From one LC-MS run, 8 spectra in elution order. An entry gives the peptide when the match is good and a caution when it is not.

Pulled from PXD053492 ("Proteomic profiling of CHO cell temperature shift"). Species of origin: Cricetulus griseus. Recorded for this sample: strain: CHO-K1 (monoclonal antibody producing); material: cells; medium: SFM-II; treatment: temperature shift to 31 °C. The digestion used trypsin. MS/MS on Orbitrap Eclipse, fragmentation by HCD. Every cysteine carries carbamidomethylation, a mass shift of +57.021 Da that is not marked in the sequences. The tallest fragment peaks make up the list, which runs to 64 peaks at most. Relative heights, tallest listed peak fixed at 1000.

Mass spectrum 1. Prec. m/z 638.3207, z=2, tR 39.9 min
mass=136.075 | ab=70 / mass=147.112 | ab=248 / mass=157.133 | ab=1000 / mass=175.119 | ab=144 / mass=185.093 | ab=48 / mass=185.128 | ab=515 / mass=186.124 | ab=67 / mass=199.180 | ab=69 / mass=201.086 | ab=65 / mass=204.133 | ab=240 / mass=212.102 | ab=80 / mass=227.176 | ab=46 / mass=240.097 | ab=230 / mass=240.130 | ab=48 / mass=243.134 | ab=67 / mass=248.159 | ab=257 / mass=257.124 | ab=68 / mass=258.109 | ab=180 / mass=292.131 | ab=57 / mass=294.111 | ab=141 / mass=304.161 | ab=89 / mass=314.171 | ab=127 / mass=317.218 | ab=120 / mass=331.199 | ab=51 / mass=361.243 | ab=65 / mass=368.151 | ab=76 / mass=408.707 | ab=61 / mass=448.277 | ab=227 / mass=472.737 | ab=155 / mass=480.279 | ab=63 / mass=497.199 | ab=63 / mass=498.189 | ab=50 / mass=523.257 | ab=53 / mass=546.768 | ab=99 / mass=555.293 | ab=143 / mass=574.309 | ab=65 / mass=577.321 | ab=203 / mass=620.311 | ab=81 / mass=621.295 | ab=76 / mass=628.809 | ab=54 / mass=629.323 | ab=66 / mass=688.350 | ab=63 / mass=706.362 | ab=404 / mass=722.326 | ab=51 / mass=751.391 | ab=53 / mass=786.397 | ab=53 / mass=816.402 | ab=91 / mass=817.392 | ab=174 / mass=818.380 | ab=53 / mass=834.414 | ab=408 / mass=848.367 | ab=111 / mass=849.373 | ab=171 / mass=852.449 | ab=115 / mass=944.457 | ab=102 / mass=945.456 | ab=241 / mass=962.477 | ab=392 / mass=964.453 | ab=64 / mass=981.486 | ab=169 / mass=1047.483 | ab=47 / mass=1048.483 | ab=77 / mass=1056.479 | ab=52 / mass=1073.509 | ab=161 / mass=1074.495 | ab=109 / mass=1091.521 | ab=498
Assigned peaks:
m/z 147.112: y_1
m/z 157.133: a_2
m/z 185.128: b_2
m/z 240.097: int. EQ-H2O
m/z 243.134: int. LE
m/z 248.159: y_2
m/z 257.124: int. QQ
m/z 258.109: int. EQ
m/z 314.171: b_3
m/z 361.243: y_3
m/z 408.707: y_7-H2O++
m/z 448.277: y_4
m/z 472.737: y_8-H2O++
m/z 577.321: y_5
m/z 629.323: parent-H2O++
m/z 688.350: y_6-H2O
m/z 706.362: y_6
m/z 816.402: y_7-H2O
m/z 817.392: y_7-NH3
m/z 834.414: y_7
m/z 944.457: y_8-H2O
m/z 945.456: y_8-NH3
m/z 962.477: y_8
m/z 1073.509: y_9-H2O
m/z 1074.495: y_9-NH3
m/z 1091.521: y_9
Candidate sequences:
1. ALEQQEESITK	99%
PTMs: none; Monoisotopic mass: 1274.6354 Da; Explained intensity: 66%; Cleavages seen: 9 of 10; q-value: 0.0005; Residues whose order the peaks leave open: A1-L2

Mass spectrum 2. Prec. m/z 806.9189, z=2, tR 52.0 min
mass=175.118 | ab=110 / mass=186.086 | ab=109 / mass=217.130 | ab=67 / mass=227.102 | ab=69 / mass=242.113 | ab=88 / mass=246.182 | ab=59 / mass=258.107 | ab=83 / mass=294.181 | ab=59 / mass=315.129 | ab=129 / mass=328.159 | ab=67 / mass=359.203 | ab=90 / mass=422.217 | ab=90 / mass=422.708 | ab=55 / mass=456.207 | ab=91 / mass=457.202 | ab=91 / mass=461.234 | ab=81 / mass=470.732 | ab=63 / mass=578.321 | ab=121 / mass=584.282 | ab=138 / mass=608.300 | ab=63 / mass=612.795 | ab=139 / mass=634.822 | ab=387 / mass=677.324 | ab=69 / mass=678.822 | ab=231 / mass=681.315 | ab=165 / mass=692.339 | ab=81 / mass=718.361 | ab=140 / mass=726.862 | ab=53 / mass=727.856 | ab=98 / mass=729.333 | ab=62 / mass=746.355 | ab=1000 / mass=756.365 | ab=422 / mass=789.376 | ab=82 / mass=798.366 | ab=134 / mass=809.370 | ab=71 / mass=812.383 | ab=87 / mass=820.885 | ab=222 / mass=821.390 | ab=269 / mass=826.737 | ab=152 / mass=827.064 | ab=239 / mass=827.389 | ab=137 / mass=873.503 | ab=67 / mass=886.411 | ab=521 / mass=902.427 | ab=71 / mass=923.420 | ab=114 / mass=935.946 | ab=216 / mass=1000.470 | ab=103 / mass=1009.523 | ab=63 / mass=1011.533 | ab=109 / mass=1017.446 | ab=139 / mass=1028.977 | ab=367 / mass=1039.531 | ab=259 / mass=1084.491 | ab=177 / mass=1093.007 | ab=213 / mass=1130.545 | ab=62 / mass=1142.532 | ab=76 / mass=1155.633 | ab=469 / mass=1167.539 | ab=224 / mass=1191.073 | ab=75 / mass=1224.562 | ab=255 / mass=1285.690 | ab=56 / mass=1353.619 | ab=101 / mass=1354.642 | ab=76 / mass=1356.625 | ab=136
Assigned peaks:
m/z 246.182: y_2
m/z 328.159: b_4
m/z 457.202: b_5
m/z 578.321: y_11++
m/z 726.862: y_14-NH3++
m/z 873.503: y_8
m/z 1155.633: y_11
Candidate sequences:
1. AAGQEPNATEGQLVVK at M+1	55%

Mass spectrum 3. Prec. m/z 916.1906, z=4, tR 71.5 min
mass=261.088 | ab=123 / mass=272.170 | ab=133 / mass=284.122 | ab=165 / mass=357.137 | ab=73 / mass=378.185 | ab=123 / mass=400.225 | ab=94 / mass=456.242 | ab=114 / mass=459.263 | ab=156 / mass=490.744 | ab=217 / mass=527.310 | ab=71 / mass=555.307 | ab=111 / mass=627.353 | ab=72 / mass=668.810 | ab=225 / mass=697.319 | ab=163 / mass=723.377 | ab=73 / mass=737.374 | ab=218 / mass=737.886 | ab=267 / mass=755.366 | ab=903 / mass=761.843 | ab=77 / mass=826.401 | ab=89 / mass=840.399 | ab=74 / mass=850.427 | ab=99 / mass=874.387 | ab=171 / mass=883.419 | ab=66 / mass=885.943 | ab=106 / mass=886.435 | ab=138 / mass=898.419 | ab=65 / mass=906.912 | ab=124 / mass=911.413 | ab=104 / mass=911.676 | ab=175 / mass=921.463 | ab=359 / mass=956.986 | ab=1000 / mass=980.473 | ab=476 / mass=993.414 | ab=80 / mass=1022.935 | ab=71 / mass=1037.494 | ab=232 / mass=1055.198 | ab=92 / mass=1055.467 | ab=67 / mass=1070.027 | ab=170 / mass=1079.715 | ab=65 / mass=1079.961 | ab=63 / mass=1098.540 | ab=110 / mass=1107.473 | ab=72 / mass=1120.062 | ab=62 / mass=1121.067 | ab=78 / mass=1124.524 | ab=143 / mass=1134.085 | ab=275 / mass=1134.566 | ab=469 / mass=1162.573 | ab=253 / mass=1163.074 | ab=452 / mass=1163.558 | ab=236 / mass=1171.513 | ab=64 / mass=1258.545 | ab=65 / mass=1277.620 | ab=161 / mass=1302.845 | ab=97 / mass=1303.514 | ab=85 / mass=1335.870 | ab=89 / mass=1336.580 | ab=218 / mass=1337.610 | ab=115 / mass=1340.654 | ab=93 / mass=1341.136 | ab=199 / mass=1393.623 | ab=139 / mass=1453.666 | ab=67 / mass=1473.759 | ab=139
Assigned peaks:
m/z 272.170: y_2
m/z 284.122: int. PEG
m/z 357.137: int. GPDS
m/z 378.185: y_6++
m/z 400.225: y_3
m/z 490.744: y_9++
m/z 668.810: y_13++
m/z 697.319: y_14++
m/z 737.374: b_14++
m/z 755.366: y_6
m/z 826.401: y_7
m/z 850.427: b_16++
m/z 874.387: y_18++
m/z 883.419: y_8
m/z 885.943: b_17++
m/z 911.413: parent-NH3++++
m/z 921.463: b_18++
m/z 956.986: b_19++
m/z 980.473: y_9
m/z 1037.494: y_10
m/z 1070.027: b_21++
m/z 1098.540: b_22++
m/z 1124.524: y_11
m/z 1134.085: b_23++
m/z 1162.573: b_24++
m/z 1163.074: b_24++ iso1
m/z 1277.620: b_12
m/z 1336.580: y_13
m/z 1337.610: y_28++
m/z 1340.654: b_28++
m/z 1393.623: y_14
m/z 1473.759: b_14
Candidate sequences:
1. GRAELVCLSGPHPVPEAAAPEGAGPDSGPGAPEEQPR at M+2	99%
PTMs: only the fixed ones; Monoisotopic mass: 3658.7434 Da; Explained intensity: 67%; Cleavages seen: 19 of 36; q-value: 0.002; Residues whose order the peaks leave open: G1-S9, G10-H12, P13-V14, P15-E16, P20-E21, P25-D26, P32-E34, P36-R37

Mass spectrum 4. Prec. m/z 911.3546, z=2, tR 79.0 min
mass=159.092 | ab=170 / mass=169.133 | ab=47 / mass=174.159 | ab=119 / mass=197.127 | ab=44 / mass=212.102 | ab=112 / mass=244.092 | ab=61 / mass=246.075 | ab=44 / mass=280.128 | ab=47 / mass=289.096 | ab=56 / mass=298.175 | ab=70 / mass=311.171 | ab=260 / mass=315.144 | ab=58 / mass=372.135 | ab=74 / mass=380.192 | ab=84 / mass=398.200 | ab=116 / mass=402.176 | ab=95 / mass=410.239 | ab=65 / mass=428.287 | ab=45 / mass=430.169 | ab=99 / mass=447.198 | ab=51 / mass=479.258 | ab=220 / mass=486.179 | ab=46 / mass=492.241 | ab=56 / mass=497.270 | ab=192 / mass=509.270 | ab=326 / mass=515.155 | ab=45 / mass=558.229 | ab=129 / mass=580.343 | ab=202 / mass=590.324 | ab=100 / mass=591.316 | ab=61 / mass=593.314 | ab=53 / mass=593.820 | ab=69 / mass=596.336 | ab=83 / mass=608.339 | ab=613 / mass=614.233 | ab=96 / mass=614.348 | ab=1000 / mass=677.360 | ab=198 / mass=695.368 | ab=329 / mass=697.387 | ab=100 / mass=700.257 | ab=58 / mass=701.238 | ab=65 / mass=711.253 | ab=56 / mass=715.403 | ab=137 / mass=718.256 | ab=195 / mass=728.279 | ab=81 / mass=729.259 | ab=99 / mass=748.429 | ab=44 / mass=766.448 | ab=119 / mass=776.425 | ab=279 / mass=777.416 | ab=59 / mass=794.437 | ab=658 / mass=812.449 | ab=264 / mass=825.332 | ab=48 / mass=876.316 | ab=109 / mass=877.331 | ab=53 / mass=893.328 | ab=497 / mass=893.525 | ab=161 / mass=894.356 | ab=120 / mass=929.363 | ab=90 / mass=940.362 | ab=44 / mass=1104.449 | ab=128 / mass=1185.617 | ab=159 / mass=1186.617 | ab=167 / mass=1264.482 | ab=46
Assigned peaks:
m/z 159.092: imm W
m/z 244.092: b_3
m/z 280.128: y_2
m/z 402.176: a_4
m/z 430.169: b_4
m/z 558.229: b_5
m/z 701.238: b_6-NH3
m/z 718.256: b_6
m/z 929.363: b_8
m/z 1104.449: y_10
m/z 1264.482: y_11
Candidate sequences:
1. AGDWQCPNPGCGNQNF	90%
PTMs: only the fixed ones; Monoisotopic mass: 1820.6995 Da; Explained intensity: 12%; Cleavages seen: 6 of 15; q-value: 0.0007; Residues whose order the peaks leave open: A1-D3, P7-N8, P9-Q14, N15-F16

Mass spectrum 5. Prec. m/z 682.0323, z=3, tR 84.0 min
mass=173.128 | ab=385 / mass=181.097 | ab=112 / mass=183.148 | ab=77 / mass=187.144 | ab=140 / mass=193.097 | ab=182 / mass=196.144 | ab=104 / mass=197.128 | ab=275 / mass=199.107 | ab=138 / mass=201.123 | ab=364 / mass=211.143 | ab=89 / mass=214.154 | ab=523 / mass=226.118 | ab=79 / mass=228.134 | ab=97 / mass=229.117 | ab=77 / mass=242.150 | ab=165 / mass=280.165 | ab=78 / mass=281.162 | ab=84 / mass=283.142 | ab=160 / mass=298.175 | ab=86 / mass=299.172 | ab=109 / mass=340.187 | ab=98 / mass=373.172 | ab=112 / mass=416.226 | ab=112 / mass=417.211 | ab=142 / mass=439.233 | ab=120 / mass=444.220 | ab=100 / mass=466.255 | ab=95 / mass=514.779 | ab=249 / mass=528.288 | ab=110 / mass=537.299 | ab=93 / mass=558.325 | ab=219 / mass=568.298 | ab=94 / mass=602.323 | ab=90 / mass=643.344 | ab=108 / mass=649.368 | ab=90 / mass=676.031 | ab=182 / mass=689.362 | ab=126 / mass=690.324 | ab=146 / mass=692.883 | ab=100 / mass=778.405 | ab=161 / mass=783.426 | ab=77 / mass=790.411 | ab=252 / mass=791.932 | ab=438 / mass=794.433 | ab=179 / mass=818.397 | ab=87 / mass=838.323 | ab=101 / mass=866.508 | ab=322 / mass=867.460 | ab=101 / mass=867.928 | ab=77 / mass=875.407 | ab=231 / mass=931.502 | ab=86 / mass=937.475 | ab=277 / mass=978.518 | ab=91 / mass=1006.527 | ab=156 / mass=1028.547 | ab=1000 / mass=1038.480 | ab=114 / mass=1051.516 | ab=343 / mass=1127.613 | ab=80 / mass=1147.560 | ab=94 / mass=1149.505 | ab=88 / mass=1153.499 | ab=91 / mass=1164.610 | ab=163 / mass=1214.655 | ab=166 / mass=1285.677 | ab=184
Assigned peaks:
m/z 214.154: a_2
m/z 242.150: b_2
m/z 280.165: int. PTV-H2O
m/z 281.162: b_3-H2O
m/z 298.175: int. PTV
m/z 299.172: b_3
m/z 444.220: b_4-H2O
m/z 466.255: y_8++
m/z 514.779: y_9++
m/z 643.344: y_12++
m/z 676.031: parent-H2O+++
m/z 692.883: y_13++
m/z 783.426: y_15-NH3++
m/z 791.932: y_15++
m/z 794.433: y_7
m/z 931.502: y_8
m/z 1028.547: y_9
m/z 1127.613: y_10
m/z 1214.655: y_11
m/z 1285.677: y_12
Candidate sequences:
1. QIGYPTVASVPHSIINGYK	99%
PTMs: none; Monoisotopic mass: 2043.0789 Da; Explained intensity: 38%; Cleavages seen: 10 of 18; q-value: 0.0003; Residues whose order the peaks leave open: Q1-I2, P5-T6, S13-K19

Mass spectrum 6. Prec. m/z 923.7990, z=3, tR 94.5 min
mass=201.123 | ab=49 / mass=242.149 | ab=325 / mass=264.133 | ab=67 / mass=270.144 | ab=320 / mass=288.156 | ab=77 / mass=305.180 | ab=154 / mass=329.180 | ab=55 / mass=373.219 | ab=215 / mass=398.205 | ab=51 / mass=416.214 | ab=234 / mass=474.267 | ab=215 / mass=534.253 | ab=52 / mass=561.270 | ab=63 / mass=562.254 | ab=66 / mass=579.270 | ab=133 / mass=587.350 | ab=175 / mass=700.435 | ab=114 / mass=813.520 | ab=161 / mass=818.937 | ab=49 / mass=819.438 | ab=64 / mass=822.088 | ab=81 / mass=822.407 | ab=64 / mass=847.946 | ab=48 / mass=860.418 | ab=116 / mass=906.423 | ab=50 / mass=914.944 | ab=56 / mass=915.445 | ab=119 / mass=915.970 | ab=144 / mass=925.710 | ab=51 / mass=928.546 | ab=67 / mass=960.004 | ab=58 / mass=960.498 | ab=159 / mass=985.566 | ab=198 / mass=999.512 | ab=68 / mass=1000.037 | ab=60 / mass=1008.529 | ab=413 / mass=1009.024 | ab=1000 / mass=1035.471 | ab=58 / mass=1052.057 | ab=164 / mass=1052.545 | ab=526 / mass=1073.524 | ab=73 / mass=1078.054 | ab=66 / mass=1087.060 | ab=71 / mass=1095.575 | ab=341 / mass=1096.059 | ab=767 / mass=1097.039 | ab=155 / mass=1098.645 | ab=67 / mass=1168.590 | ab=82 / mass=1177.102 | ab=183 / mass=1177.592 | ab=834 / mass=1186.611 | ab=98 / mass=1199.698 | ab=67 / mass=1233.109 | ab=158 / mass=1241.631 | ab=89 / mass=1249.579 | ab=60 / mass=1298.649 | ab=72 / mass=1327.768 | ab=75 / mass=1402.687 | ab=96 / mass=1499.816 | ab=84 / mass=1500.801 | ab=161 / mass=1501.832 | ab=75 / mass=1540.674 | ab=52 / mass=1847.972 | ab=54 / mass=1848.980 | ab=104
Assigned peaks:
m/z 201.123: int. SL
m/z 242.149: int. LQ
m/z 270.144: b_3-H2O
m/z 288.156: b_3
m/z 329.180: int. SLQ
m/z 373.219: y_3
m/z 398.205: b_4-H2O
m/z 416.214: b_4
m/z 474.267: y_4
m/z 561.270: b_5-H2O
m/z 562.254: b_5-NH3
m/z 579.270: b_5
m/z 587.350: y_5
m/z 700.435: y_6
m/z 813.520: y_7
m/z 818.937: y_15++
m/z 819.438: y_15++ iso1
m/z 915.970: y_18-NH3++
m/z 928.546: y_8
m/z 960.004: y_19++
m/z 960.498: y_19++ iso1
m/z 985.566: y_9
m/z 999.512: y_20-H2O++
m/z 1008.529: y_20++
m/z 1009.024: y_20++ iso1
m/z 1052.057: y_21++
m/z 1087.060: y_22-NH3++
m/z 1095.575: y_22++
m/z 1098.645: y_10
m/z 1168.590: y_23-NH3++
m/z 1177.102: y_23++
m/z 1199.698: y_11
m/z 1327.768: y_12
m/z 1499.816: y_14
m/z 1847.972: y_18
m/z 1848.980: y_18 iso1
Candidate sequences:
1. SSLQYSSPAPGGHGDQTLGDLLLTPTR at M+1	80%

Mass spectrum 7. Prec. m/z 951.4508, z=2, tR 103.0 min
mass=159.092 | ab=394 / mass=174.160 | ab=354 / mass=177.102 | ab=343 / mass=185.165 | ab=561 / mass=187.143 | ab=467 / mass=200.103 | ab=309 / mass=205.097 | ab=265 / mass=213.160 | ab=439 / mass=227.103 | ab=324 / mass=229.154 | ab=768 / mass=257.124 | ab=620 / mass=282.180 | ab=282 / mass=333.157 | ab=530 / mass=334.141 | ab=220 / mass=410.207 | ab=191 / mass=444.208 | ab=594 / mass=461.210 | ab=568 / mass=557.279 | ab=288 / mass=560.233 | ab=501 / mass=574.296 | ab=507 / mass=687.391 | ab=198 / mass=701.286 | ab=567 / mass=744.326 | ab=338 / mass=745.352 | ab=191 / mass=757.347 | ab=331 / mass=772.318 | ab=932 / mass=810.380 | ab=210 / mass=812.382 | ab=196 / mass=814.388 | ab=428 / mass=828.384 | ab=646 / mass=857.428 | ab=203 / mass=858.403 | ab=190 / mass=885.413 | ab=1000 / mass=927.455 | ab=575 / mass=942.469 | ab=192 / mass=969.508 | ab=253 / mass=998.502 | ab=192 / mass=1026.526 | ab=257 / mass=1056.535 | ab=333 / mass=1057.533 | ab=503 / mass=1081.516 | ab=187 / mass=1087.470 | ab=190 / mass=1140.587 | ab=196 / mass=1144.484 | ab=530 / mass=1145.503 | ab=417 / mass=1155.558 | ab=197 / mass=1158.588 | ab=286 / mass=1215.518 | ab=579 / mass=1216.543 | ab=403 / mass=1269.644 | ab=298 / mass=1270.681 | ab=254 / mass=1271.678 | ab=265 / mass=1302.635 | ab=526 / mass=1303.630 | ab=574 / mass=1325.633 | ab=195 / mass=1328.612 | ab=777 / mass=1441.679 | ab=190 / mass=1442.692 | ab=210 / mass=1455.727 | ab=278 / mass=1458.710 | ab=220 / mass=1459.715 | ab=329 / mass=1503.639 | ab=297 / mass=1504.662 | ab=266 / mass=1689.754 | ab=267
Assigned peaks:
m/z 177.102: a_2
m/z 200.103: y_2-H2O
m/z 205.097: b_2
m/z 333.157: b_3
m/z 444.208: y_4
m/z 461.210: b_4
m/z 557.279: b_5-NH3
m/z 574.296: b_5
m/z 687.391: b_6
m/z 1087.470: y_9
m/z 1144.484: y_10
m/z 1215.518: y_11
m/z 1328.612: y_12
m/z 1441.679: y_13
m/z 1442.692: y_13 iso1
m/z 1458.710: b_13
m/z 1459.715: b_13 iso1
Candidate sequences:
1. GFQQILAGDYDHLPEQA	99%
PTMs: none; Monoisotopic mass: 1900.8955 Da; Explained intensity: 27%; Cleavages seen: 8 of 16; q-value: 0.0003; Residues whose order the peaks leave open: G1-F2, D9-L13, P14-A17

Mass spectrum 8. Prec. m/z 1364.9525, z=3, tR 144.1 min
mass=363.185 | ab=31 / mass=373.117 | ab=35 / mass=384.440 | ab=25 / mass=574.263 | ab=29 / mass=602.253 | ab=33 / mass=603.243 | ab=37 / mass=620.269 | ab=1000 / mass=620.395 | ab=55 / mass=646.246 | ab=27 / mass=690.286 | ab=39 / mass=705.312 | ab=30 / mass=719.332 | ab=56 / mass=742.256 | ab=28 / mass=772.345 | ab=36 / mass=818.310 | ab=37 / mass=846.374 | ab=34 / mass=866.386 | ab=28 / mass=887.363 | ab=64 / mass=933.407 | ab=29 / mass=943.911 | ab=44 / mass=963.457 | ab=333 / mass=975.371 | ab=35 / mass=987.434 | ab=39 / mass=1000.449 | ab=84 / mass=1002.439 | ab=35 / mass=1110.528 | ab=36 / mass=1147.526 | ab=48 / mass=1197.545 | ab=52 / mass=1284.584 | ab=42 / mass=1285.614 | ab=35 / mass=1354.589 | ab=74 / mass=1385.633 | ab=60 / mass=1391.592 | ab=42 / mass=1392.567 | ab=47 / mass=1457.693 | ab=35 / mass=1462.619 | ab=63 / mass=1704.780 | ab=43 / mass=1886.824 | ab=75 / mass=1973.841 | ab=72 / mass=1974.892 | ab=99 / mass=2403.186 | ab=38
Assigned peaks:
m/z 363.185: y_3
m/z 373.117: int. PCD
m/z 602.253: y_5-H2O
m/z 603.243: y_5-NH3
m/z 620.269: y_5
m/z 719.332: y_6
m/z 772.345: b_7
m/z 887.363: b_8
m/z 943.911: y_17++
m/z 963.457: y_8
m/z 987.434: y_18++
m/z 1000.449: b_9
m/z 1110.528: y_9
m/z 1147.526: b_10
m/z 1197.545: y_10
m/z 1284.584: y_11
m/z 1385.633: y_12
m/z 1391.592: b_12
m/z 1462.619: b_13
m/z 1704.780: b_15
m/z 1886.824: y_17
m/z 1973.841: y_18
Candidate sequences:
1. VELDADEDIFEDALETISISPSDMATSSFPFVPCDTK at M+1	90%
PTMs: only the fixed ones; Monoisotopic mass: 4090.8439 Da; Explained intensity: 75%; Cleavages seen: 17 of 36; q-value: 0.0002; Residues whose order the peaks leave open: V1-E7, E11-D12, L14-E15, T16-I19, P21-A25, P30-F31, P33-C34, D35-K37